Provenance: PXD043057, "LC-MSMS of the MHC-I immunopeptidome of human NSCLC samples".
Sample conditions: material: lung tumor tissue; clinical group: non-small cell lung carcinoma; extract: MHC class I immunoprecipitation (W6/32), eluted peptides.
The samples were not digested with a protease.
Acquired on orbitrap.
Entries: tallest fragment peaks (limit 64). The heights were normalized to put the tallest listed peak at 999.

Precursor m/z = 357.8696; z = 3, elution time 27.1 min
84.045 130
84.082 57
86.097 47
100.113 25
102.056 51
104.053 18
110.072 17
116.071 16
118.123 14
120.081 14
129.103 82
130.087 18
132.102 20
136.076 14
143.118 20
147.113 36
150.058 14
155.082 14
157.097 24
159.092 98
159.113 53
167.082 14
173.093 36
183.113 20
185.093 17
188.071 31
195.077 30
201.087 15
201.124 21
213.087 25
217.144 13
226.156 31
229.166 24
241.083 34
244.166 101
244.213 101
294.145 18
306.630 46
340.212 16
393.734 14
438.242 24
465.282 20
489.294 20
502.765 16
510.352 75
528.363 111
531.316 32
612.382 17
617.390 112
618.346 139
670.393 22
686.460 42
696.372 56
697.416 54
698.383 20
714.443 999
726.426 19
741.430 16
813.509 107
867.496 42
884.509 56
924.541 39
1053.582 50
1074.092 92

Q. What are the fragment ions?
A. 84.045 = imm E-H2O | 84.082 = imm K-NH3 | 102.056 = a1 | 159.092 = imm W | 226.156 = int PK | 241.083 = b2-H2O | 489.294 = y3 | 510.352 = int PKRK | 617.390 = y4 | 697.416 = y5-NH3 | 714.443 = y5 | 813.509 = y6 | 924.541 = y7-H2O

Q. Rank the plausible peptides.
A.
- EEVPKRKW: 0.99